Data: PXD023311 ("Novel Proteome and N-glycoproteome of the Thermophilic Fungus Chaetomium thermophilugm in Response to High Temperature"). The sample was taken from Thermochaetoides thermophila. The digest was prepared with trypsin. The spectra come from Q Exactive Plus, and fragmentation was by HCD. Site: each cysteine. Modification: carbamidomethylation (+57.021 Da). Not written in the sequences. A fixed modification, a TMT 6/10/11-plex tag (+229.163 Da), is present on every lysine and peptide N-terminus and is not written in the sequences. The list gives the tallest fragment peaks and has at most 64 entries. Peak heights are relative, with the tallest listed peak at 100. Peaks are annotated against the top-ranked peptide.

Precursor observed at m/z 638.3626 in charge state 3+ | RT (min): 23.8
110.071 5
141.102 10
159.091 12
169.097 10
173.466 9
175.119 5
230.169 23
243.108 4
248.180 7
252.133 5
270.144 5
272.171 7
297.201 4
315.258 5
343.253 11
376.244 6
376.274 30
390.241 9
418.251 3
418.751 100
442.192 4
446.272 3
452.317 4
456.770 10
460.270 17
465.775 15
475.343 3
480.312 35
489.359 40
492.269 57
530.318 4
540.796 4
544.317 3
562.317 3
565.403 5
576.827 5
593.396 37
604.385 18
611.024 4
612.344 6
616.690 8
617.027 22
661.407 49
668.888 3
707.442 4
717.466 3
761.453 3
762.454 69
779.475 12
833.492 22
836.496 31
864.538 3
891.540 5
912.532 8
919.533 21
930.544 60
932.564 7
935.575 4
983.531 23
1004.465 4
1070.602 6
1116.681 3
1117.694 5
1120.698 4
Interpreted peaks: y1 +K 376.274, y2 +L 489.359, y3 +D 604.385, y4 +G 661.407, y5 +T 762.454, y6 +A 833.492, y7 +P 930.544, y7++ 465.775, b1 +I 343.253, b2 +H 480.312, b3 +L 593.396, b3++ 297.201, b4 +W 779.475, b4++ 390.241, b5 +G 836.496, b5++ 418.751, b6 +M(+15.99) 983.531, b6++ 492.269, b7++ +P 540.796, y7-H2O 912.532, y7-H2O++ 456.770, y9-CH4SO 1070.602, b6-CH4SO 919.533, a1 315.258, a2 452.317, a3 565.403, precursor-CH4SO+++ 617.027, int. PA-CO 141.102, int. PA 169.097, int. PAT-H2O 252.133, int. PAT 270.144, int. PATGD 442.192, Imm-H 110.071, Imm-W 159.091, intact tag 230.169
Shortlist:
1. IHLWGM(+15.99)PATGDLK	almost certain
Modified residues: oxidation on M6
Formula: C82[13C]8H143N19[15N]2O22S
Monoisotopic mass: 1912.0646 Da
Cleavages seen: 12 of 12
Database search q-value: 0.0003
Source protein: Putative inorganic phosphate transporter protein (CTHT_0007540, G0RYQ7)
Position in protein: 140-152
Precursor neutral mass: 1912.066 Da
Residues whose order the peaks leave open: none